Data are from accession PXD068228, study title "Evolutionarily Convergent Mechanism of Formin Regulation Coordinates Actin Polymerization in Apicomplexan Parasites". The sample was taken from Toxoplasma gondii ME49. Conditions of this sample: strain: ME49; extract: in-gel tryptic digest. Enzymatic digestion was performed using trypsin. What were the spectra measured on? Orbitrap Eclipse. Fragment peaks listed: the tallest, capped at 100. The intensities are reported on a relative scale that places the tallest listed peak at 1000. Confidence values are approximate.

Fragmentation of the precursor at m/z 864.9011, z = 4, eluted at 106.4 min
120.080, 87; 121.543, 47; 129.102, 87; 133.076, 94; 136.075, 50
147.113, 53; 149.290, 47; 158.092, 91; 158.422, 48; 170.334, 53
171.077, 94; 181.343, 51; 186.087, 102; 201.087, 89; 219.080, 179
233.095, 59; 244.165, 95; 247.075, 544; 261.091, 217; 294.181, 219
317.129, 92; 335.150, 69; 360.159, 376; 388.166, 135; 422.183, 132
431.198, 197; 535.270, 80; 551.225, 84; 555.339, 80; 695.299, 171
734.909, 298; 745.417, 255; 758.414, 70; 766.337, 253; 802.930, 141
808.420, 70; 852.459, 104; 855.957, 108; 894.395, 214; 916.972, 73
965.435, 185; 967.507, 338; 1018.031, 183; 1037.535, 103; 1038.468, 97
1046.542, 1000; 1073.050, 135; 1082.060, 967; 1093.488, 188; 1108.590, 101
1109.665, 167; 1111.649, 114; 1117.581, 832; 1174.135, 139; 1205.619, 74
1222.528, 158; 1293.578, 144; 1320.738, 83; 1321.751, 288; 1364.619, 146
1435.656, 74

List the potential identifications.
NAMAYYGPAVVNADGEVDIAAAAEQAQAC(+57.02)LSC(+57.02)R, 0.90

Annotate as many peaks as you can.
335.150 -> y2 | 422.183 -> y3 | 535.270 -> y4 | 695.299 -> y5 | 766.337 -> y6 | 894.395 -> y7 | 965.435 -> y8 | 1093.488 -> y9 | 1222.528 -> y10 | 1293.578 -> y11 | 1364.619 -> y12 | 1435.656 -> y13 | 186.087 -> b2 | 317.129 -> b3 | 388.166 -> b4 | 551.225 -> b5 | 1038.468 -> b10 | 158.092 -> a2 | 136.075 -> imm. Y

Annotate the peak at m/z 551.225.
The signal at m/z 551.225 corresponds to b5, namely the first 5 residues (NAMAY), charge 1+.

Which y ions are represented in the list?
y2, y3, y4, y5, y6, y7, y8, y9, y10, y11, y12 and y13.

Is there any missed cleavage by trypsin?
There are none.